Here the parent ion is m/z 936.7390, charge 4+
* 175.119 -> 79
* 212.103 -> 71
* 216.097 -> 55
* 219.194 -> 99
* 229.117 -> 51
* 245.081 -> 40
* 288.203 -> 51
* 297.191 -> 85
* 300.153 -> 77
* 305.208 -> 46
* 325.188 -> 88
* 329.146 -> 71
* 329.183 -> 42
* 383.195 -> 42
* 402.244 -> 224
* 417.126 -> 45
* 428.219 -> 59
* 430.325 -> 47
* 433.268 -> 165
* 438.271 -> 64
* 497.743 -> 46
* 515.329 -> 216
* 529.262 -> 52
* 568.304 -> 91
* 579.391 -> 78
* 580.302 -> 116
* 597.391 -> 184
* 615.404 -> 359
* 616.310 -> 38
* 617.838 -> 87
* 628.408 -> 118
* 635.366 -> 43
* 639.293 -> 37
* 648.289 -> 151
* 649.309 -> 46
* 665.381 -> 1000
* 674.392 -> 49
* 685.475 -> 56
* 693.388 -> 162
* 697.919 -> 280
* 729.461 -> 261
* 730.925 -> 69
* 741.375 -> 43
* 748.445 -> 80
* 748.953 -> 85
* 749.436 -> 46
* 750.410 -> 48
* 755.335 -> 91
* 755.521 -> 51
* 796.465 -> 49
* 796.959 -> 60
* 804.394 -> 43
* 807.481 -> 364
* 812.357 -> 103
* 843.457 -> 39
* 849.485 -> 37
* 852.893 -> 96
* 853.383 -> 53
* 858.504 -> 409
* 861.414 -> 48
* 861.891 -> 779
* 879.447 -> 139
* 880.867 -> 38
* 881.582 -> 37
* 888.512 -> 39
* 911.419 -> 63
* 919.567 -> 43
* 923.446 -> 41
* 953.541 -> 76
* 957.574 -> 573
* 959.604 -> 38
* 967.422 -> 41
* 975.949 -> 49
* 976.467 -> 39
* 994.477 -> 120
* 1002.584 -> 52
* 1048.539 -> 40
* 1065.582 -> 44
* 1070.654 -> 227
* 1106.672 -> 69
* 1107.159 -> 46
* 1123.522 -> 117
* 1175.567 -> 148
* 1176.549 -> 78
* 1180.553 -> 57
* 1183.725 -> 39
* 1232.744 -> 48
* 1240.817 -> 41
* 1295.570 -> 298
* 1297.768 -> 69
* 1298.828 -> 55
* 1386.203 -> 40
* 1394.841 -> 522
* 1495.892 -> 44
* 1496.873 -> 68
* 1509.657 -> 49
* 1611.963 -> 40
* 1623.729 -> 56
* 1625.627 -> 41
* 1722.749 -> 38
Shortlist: {"(itraq8)-QM(ox)LGEDEGDVDNVVEALNTPGGLIVETLLNIR": "firm"}
Mods: an iTRAQ 8-plex tag on the N-terminus and oxidation on M2
Molecular formula: C153[13C]7H267N42[15N]O57S
Calculated monoisotopic mass: 3742.9242 Da
Precursor mass error: +0.7 ppm
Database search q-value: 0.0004
Neutral mass: 3742.927 Da
Order not shown by the fragments: V10-D11, V14-N18
Peak identities: 175.119 y(1) | 288.203 y(2) | 402.244 y(3) | 515.329 y(4) | 628.408 y(5) | 729.461 y(6) | 858.504 y(7) | 957.574 y(8) | 1070.654 y(9) | 1183.725 y(10) | 1297.768 y(12) | 1394.841 y(13) | 697.919 y(13)++ | 1495.892 y(14) | 748.445 y(14)++ | 433.268 b(1) | 580.302 b(2) | 693.388 b(3) | 750.410 b(4) | 879.447 b(5) | 994.477 b(6) | 1123.522 b(7) | 1180.553 b(8) | 1295.570 b(9) | 1509.657 b(11) | 1623.729 b(12) | 1722.749 b(13) | 796.465 y(15)-H2O++ | 796.959 y(15)-NH3++ | 888.512 y(17)-H2O++ | 953.541 y(18)-NH3++ | 1002.584 y(19)-H2O++ | 976.467 b(6)-H2O | 212.103 PGG internal | 216.097 NT internal | 229.117 VE internal | 300.153 LGE internal | 325.188 PGGL internal | 329.146 VDN internal | 329.183 LNT internal | 417.126 DEGD internal | 438.271 PGGLI internal | 748.953 y(14)++ isotope

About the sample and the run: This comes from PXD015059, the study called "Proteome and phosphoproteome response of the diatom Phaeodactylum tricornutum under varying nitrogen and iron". Species: Phaeodactylum tricornutum. Conditions of this sample: material: cells. The digesting enzyme was trypsin. Mass spectrometer used: LTQ Orbitrap Velos.